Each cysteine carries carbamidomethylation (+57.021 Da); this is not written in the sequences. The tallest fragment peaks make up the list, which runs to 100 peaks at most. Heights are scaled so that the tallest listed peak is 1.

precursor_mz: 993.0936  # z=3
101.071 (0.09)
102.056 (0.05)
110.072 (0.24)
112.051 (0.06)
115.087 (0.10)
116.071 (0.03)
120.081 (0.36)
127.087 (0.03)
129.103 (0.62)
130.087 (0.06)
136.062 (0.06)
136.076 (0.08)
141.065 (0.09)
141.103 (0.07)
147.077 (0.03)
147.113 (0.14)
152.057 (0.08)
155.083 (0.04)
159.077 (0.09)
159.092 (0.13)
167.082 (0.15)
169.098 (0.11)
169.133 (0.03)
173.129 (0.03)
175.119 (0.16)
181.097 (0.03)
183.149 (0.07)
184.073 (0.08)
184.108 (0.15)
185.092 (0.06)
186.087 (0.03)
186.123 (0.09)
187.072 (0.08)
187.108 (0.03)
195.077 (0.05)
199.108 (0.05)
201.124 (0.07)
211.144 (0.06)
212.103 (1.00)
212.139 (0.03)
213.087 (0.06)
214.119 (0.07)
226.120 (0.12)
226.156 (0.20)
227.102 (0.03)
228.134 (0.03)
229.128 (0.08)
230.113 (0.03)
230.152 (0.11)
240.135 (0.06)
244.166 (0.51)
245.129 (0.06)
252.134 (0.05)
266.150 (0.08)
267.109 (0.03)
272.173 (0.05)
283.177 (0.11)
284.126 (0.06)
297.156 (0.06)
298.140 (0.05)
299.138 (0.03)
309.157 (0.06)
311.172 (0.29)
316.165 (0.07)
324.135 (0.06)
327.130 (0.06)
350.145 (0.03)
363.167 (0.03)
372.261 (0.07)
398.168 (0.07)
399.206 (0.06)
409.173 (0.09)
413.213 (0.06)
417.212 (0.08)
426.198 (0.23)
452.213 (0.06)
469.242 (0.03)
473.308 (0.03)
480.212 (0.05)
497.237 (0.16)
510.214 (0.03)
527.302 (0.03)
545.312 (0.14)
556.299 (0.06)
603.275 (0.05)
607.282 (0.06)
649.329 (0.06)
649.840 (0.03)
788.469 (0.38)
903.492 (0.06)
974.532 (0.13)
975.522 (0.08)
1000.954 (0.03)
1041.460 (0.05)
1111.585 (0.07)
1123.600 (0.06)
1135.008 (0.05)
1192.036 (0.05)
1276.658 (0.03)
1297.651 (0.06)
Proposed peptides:
1. ADPNVDADS[+79.9663]DDEQLDWHADPFATKPK 0.99
Molecular formula: C125H182N33O50P
Protein: U3 small nucleolar ribonucleoprotein Mpp10 (NCU03952, Q7RZB5)
Protein positions: 308-333
Organism: Neurospora crassa
Stretches of unproven order: A1-D2, D6-W16, P20-A22
What each peak is:
101.071 Q immonium
102.056 E immonium
110.072 H immonium
120.081 F immonium
129.103 y1-H2O+
130.087 y1-NH3+
147.113 y1+
159.077 a2+
159.092 W immonium
187.072 b2+
226.156 y2-H2O+
244.166 y2+
284.126 b3+
311.172 PNV internal
316.165 PFA internal
327.130 DPN internal
372.261 y3+
398.168 b4+
417.212 PFAT internal
426.198 DPNV internal
469.242 a5+
473.308 y4+
480.212 b5-NH3+
497.237 b5+
510.214 DWHA internal
545.312 PFATK internal
556.299 y10++
788.469 y7+
903.492 y8+
974.532 y9+
1111.585 y10+
1192.036 y21-H3PO4++

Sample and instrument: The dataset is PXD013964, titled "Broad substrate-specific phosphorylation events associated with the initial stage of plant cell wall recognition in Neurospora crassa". Species of origin: Neurospora crassa. Proteolytic enzyme: trypsin. Measured on Q Exactive.